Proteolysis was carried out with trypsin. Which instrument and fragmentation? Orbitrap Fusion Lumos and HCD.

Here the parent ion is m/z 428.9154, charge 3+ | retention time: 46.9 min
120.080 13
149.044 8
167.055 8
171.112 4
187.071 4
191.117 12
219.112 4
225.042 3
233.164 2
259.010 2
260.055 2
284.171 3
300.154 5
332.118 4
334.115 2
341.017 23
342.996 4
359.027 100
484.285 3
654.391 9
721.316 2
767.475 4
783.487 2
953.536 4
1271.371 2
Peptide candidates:
#1 AFLGELGLSLHK	99%
Precursor error: +0.5 ppm; Explained intensity: 25%; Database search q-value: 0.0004; Neutral mass: 1283.724 Da; Stretches of unproven order: A1-F2, G4-E5, G7-L8, S9-L10, H11-K12
Explained peaks: 284.17 y2; 484.29 y4; 654.39 y6; 767.48 y7; 953.54 y9; 219.11 b2; 191.12 a2; 300.15 internal-LGE; 120.08 imm. F